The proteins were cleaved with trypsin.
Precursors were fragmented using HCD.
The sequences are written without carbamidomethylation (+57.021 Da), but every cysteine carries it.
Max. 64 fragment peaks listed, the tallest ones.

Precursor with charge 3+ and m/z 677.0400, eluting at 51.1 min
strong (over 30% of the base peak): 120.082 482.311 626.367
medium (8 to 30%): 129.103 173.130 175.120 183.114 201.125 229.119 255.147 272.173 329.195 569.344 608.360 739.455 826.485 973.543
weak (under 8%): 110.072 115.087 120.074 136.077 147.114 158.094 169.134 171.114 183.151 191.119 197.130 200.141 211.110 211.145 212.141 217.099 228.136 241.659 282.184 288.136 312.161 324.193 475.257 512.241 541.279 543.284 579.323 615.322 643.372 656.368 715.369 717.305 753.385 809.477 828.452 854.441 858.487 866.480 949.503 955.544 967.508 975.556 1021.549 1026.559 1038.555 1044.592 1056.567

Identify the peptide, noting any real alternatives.
Q[+0.9840]VLGKEDLTAFSLGSPLPR, 99%

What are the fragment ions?
immonium F (120.082), y1-NH3 (158.094), internal-LG (171.114), y1 (175.120), internal-PL-CO (183.151), a2 (201.125), b2-H2O (211.110), internal-PL (211.145), b2 (229.119), y4²⁺ (241.659), y2-NH3 (255.147), y2 (272.173), b3-H2O (324.193), y4 (482.311), y5 (569.344), y6-H2O (608.360), y6 (626.367), b6 (656.368), y7 (739.455), b7-H2O (753.385), y8 (826.485), y9-H2O (955.544), b9-H2O (967.508), y9 (973.543), b10-H2O (1038.555), y10 (1044.592), b10 (1056.567)

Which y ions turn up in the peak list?
y1, y2, y4, y5, y6, y7, y8, y9 and y10.